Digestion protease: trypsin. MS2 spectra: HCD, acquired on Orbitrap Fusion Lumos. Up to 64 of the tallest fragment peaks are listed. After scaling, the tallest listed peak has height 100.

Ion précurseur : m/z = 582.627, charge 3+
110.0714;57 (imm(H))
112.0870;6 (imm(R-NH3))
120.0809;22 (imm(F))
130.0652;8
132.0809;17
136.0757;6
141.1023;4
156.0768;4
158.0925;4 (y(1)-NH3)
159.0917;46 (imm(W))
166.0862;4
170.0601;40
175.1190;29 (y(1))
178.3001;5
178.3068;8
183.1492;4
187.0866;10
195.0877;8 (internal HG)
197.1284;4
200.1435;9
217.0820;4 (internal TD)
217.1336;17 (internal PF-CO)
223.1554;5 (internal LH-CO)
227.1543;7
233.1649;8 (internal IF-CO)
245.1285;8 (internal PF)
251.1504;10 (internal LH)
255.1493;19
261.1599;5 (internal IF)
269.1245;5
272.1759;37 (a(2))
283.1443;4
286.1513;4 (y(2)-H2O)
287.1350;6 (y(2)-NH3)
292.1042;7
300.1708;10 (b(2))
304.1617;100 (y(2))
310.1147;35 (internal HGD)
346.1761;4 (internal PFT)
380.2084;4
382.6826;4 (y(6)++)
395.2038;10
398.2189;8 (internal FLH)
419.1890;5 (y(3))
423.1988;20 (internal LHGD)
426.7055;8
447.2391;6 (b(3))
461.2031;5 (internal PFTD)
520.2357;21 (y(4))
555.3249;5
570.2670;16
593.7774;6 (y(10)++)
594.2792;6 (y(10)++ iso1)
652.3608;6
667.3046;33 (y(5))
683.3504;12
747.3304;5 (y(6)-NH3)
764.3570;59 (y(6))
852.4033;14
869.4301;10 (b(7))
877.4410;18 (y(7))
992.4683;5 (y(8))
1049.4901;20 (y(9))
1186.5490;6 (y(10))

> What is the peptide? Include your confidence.
WIFLHGDIPFTDER
P(correct): 0.99

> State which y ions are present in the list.
y1, y2, y3, y4, y5, y6, y7, y8, y9 and y10.